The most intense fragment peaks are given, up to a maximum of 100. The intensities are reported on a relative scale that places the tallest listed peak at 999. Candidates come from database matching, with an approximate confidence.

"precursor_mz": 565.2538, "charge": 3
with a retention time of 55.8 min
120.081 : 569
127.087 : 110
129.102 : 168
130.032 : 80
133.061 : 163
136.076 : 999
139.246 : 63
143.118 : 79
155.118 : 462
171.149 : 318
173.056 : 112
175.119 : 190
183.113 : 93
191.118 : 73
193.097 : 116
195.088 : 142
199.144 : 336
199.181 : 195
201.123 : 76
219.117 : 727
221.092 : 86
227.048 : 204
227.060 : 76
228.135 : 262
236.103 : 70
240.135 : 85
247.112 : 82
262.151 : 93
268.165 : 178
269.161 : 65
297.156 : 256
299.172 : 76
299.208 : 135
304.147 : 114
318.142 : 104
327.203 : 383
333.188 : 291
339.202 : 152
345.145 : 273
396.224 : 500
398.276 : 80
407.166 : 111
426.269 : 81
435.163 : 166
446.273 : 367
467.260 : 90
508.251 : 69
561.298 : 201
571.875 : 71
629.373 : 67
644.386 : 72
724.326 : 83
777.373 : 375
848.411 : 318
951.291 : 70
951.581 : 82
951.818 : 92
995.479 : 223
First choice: M(ox)VEEGHFASEDIASR (confidence 99%)
PTMs: oxidation on M1 | Monoisotopic mass: 1692.7413 Da | Intensity explained: 32% | Backbone bonds with an ion: 9 of 14 | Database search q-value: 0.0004 | Species: Rattus norvegicus | Order taken from the database: M1-V2, E3-H6, S9-E10
Peak assignments: 175.12 (y1), 262.15 (y2), 333.19 (y3), 446.27 (y4), 561.30 (y5), 777.37 (y7), 848.41 (y8), 995.48 (y9), 724.33 (y13^2), 247.11 (b2), 183.11 (b2-CH4SO), 219.12 (a2), 120.08 (immonium F)

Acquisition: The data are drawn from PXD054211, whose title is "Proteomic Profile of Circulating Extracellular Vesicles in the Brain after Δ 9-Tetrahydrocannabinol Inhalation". Sample species: Rattus norvegicus. Recorded for this sample: strain: Wistar; material: cerebrospinal fluid extracellular vesicles; extract: size-exclusion EV isolation, RIPA lysis, tryptic digest. The proteins were cleaved with trypsin. Recorded on Q Exactive HF-X.